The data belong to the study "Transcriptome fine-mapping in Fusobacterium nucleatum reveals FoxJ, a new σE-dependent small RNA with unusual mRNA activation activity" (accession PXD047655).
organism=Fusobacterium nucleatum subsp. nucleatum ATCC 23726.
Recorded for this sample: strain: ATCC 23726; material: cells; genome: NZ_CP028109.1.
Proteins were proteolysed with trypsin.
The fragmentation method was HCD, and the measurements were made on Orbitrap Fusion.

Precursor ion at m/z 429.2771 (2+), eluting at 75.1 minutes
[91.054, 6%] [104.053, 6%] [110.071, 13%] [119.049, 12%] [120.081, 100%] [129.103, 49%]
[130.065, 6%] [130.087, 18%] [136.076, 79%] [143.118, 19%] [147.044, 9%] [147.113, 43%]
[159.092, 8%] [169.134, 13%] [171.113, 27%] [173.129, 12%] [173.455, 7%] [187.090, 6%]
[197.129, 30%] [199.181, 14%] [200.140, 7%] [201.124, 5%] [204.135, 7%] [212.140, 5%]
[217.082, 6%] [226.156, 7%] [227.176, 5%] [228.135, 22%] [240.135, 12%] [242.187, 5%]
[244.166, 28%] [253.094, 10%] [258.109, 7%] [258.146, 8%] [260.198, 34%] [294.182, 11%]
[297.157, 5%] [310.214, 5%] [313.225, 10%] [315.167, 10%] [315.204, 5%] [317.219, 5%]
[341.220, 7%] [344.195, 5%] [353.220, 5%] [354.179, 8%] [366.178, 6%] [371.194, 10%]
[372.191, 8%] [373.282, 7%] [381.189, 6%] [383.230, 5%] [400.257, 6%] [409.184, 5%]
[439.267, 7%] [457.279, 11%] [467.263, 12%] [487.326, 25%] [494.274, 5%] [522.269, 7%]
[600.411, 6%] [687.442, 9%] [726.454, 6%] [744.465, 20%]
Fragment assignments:
- 147.11: y1 +K
- 260.20: y2 +L
- 373.28: y3 +I
- 487.33: y5 +GG
- 244.17: y5^2+
- 600.41: y6 +L
- 687.44: y7 +S
- 744.47: y8 +G
- 171.11: b2 +LG
- 258.15: b3 +S
- 129.10: y1-H2O
- 130.09: y1-NH3
- 242.19: y2-H2O
- 726.45: y8-H2O
- 240.14: b3-H2O
- 353.22: b4-H2O
- 467.26: b6-H2O
- 143.12: a2
- 228.14: LGG internal
- 315.17: GSLG internal
- 341.22: LGGI internal
Likeliest peptide: LGSLGGILK (99%)
PTMs: none; Elemental formula: C39H72N10O11; Theoretical neutral mass: 856.5382 Da; Precursor error: +1.7 ppm; Cleavages seen: 7 of 8